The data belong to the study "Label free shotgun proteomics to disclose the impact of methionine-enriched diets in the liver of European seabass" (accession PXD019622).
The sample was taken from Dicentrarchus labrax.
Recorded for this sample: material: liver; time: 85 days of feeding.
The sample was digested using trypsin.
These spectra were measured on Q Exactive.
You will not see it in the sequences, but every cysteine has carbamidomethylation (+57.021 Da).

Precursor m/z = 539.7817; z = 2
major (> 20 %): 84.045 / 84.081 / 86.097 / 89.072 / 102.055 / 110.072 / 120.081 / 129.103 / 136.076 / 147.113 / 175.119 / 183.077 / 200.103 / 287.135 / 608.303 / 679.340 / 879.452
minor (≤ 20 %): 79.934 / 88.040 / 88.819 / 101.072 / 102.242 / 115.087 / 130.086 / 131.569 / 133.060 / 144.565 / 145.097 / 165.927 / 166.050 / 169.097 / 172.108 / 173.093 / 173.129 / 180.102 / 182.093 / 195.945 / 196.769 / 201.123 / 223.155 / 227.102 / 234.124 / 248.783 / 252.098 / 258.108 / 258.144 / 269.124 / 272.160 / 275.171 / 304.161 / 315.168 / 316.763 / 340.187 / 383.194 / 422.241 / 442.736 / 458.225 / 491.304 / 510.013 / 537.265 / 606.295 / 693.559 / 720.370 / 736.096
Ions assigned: L/I immonium = 86.097, y1-H2O = 129.103, b2-NH3 = 183.077, y1 = 147.113, b2 = 200.103, F immonium = 120.081, Q-NH3 immonium = 84.045, K-NH3 immonium = 84.081, y6 = 679.340, y5 = 608.303, y8 = 879.452, b3 = 287.135, y1-NH3 = 130.086, Q immonium = 101.072, y3 = 422.241, b4-NH3 = 383.194, int AAD = 258.108, b3-H2O = 269.124, y4 = 537.265, int SLA = 272.160, y2 = 275.171, y2-NH3 = 258.144, b2-H2O = 182.093, a2 = 172.108, D immonium = 88.040
Top candidate: AQSLAADFQK (secure)
Elemental formula: C47H75N13O16; Calculated monoisotopic mass: 1077.5455 Da; Matched intensity: 53%; From protein: Early endosome antigen 1 (eea1, A0A8C4NWS6); Residues the ladder does not order: A1-Q2